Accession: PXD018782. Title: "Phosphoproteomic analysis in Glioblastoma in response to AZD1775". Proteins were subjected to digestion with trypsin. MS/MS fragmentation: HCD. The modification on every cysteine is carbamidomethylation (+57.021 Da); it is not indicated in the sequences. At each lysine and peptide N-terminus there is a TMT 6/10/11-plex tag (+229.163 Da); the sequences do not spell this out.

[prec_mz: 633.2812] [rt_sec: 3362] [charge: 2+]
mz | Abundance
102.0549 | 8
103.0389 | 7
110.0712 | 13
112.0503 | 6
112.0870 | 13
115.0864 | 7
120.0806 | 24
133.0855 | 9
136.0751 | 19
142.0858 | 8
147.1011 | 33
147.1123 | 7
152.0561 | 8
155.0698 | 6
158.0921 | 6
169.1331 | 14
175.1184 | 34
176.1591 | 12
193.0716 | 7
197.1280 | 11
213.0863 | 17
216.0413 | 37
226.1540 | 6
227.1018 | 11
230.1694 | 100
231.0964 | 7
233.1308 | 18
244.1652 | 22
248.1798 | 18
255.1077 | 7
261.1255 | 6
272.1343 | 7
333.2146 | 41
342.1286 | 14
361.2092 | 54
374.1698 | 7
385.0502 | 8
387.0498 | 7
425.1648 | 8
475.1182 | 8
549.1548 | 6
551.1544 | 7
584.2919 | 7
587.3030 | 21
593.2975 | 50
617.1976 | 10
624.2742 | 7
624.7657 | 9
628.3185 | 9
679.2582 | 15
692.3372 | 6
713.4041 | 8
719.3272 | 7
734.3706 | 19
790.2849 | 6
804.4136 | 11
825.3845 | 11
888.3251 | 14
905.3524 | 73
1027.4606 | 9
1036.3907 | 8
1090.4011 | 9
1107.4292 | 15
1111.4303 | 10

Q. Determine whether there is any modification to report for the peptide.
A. Affirmative: phosphorylation on Y5.

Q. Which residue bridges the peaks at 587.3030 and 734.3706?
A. Observed 147.0676, residue mass 147.0684, matched to phenylalanine (F).

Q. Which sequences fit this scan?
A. {"MPEFY[Phospho]NR": "firm"}

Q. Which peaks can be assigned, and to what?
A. intact tag (230.1694), y6 (905.3524), b1 (361.2092), a1 (333.2146), Y(ph) immonium (216.0413), y1 (175.1184), F immonium (120.0806), b3 (587.3030), Y immonium (136.0751), b4 (734.3706), y4 (679.2582), y6-NH3 (888.3251), R-NH3 immonium (112.0870), int. PEFY[Phospho] (617.1976), parent-NH3++ (624.7657), E immonium (102.0549), y2-NH3 (272.1343), parent-H3PO4++ (584.2919), parent-H2O++ (624.2742), int. PEF (374.1698), y1-NH3 (158.0921), y5-H2O (790.2849)

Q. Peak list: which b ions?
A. b1, b3 and b4.

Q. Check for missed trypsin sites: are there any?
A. No missed sites.

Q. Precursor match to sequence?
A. The calculated m/z comes out at 633.2830, for an error of -2.8 ppm.

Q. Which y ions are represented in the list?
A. y1, y4 and y6.